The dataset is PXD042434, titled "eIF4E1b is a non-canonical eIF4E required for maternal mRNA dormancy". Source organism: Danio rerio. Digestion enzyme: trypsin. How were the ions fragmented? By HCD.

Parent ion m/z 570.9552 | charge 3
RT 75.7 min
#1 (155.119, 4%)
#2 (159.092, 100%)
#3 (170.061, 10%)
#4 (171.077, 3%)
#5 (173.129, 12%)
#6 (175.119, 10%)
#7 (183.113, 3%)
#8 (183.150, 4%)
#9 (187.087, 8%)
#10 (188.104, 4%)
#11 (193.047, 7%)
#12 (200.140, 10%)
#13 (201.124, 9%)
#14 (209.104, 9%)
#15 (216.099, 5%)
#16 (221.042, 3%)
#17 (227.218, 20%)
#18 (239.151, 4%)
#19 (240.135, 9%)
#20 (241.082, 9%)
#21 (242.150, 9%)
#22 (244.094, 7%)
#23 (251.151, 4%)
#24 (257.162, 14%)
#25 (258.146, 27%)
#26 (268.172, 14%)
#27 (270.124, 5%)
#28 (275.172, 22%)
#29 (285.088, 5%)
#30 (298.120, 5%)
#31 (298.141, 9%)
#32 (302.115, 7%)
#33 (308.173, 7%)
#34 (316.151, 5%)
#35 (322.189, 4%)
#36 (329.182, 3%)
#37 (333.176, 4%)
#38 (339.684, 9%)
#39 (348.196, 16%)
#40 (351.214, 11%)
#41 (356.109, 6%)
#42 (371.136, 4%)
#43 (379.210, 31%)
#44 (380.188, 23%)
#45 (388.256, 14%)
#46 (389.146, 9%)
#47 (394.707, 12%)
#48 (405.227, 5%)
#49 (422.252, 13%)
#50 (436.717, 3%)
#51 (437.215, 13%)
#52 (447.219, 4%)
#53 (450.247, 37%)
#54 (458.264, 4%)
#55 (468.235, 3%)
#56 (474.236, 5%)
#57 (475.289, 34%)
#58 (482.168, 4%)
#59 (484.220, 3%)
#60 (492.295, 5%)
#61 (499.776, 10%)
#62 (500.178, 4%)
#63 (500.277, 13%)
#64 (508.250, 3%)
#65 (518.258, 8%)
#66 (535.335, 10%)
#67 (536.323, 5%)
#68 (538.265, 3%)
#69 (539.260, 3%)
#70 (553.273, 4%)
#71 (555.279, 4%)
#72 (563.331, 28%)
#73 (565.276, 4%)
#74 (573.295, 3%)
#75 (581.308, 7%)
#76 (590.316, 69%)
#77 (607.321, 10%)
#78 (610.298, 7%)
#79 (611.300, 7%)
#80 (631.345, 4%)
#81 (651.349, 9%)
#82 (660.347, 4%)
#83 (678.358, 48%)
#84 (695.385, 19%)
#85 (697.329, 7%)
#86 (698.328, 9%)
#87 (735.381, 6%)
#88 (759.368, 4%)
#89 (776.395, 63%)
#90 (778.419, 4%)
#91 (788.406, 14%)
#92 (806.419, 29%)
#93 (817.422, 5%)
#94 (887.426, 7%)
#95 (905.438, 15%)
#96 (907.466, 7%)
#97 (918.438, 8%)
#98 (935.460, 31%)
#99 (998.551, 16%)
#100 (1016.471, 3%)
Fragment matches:
y2+ +QK 275.172
y3+ +L 388.256
y4+ +S 475.289
y5+ +D 590.316
y6+ +W 776.395
y7+ +E 905.438
b3+ +AGL 242.150
b4+ +H 379.210
b5+ +A 450.247
b6+ +L 563.331
b7+ +D 678.358
b7++ 339.684
b8+ +Q 806.419
b9+ +E 935.460
b9++ 468.235
y2-H2O+ 257.162
y2-NH3+ 258.146
y4-NH3+ 458.264
y5-NH3+ 573.295
y6-NH3+ 759.368
y6-NH3++ 380.188
y7-H2O+ 887.426
y8-NH3+ 1016.471
y8-H2O++ 508.250
b7-H2O+ 660.347
b8-H2O+ 788.406
b8-H2O++ 394.707
b9-NH3+ 918.438
a4+ 351.214
a5+ 422.252
a6+ 535.335
a8+ 778.419
a9+ 907.466
precursor-NH3+++ 565.276
int SL-CO 173.129
int SL-H2O 183.113
int SL 201.124
int HA 209.104
int DQ-CO 216.099
int DQ 244.094
int LH 251.151
int DSL-H2O 298.141
int WD 302.115
int GLH 308.173
int DSL 316.151
int LHA 322.189
int SLQ 329.182
int WDS-H2O 371.136
int WDS 389.146
int HALD 437.215
imm W 159.092
Likeliest peptide: AGLHALDQEWDSLQK (0.99)
Chemical formula: C75H115N21O25 | Theoretical neutral mass: 1709.8373 Da | Cleavages seen: 11 of 14 | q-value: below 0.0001 | Protein: Desmoplakin-A (dspa, A0A8M2BID5) | Position in protein: 259-273 | Organism: Danio rerio | Observed mass: 1709.844 Da